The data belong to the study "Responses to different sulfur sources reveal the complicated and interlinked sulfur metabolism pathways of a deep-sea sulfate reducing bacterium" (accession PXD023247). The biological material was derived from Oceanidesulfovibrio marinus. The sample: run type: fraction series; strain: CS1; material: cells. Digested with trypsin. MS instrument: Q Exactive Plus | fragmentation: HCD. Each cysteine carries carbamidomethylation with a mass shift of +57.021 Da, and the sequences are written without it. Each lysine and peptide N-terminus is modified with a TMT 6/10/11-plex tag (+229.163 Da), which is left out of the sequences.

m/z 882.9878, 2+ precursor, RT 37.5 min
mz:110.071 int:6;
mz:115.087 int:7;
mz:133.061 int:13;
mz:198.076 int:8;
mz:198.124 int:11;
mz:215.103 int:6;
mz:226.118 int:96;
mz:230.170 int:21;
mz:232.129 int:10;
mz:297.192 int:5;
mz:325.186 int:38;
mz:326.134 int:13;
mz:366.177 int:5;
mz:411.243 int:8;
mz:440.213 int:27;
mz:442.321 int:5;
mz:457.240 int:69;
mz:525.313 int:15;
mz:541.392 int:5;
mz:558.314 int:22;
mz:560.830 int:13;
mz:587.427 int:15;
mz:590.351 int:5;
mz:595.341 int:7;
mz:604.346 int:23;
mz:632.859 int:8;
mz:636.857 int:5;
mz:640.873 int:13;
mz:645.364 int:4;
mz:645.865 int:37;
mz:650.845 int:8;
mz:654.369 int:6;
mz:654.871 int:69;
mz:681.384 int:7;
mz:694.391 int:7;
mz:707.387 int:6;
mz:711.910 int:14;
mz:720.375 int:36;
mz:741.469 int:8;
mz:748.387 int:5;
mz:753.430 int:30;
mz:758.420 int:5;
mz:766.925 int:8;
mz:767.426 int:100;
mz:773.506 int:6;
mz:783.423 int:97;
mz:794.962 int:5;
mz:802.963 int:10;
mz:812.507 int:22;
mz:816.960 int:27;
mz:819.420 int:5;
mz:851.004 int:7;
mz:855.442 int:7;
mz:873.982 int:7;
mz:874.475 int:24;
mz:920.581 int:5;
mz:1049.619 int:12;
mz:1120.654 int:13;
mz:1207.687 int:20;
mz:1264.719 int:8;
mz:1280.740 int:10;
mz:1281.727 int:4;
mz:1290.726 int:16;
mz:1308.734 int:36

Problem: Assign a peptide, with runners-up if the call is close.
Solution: KWFEASTPQVN
Confidence: confident

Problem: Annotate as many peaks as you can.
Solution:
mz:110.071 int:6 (n/a);
mz:115.087 int:7 (n/a);
mz:133.061 int:13 (y1);
mz:198.076 int:8 (n/a);
mz:198.124 int:11 (int PQ-CO);
mz:215.103 int:6 (y2-NH3);
mz:226.118 int:96 (int PQ);
mz:230.170 int:21 (whole tag);
mz:232.129 int:10 (y2);
mz:297.192 int:5 (n/a);
mz:325.186 int:38 (int PQV);
mz:326.134 int:13 (n/a);
mz:366.177 int:5 (n/a);
mz:411.243 int:8 (n/a);
mz:440.213 int:27 (y4-NH3);
mz:442.321 int:5 (n/a);
mz:457.240 int:69 (y4);
mz:525.313 int:15 (n/a);
mz:541.392 int:5 (n/a);
mz:558.314 int:22 (n/a);
mz:560.830 int:13 (b5^2);
mz:587.427 int:15 (b1);
mz:590.351 int:5 (n/a);
mz:595.341 int:7 (b6-H2O^2);
mz:604.346 int:23 (b6^2);
mz:632.859 int:8 (n/a);
mz:636.857 int:5 (n/a);
mz:640.873 int:13 (n/a);
mz:645.364 int:4 (n/a);
mz:645.865 int:37 (b7-H2O^2);
mz:650.845 int:8 (n/a);
mz:654.369 int:6 (n/a);
mz:654.871 int:69 (b7^2);
mz:681.384 int:7 (n/a);
mz:694.391 int:7 (b8-H2O^2);
mz:707.387 int:6 (n/a);
mz:711.910 int:14 (n/a);
mz:720.375 int:36 (n/a);
mz:741.469 int:8 (n/a);
mz:748.387 int:5 (n/a);
mz:753.430 int:30 (n/a);
mz:758.420 int:5 (b9-H2O^2);
mz:766.925 int:8 (n/a);
mz:767.426 int:100 (b9^2);
mz:773.506 int:6 (b2);
mz:783.423 int:97 (n/a);
mz:794.962 int:5 (n/a);
mz:802.963 int:10 (n/a);
mz:812.507 int:22 (n/a);
mz:816.960 int:27 (b10^2);
mz:819.420 int:5 (n/a);
mz:851.004 int:7 (n/a);
mz:855.442 int:7 (n/a);
mz:873.982 int:7 (prec-H2O^2);
mz:874.475 int:24 (prec-NH3^2);
mz:920.581 int:5 (b3);
mz:1049.619 int:12 (b4);
mz:1120.654 int:13 (b5);
mz:1207.687 int:20 (b6);
mz:1264.719 int:8 (n/a);
mz:1280.740 int:10 (a7);
mz:1281.727 int:4 (n/a);
mz:1290.726 int:16 (b7-H2O);
mz:1308.734 int:36 (b7)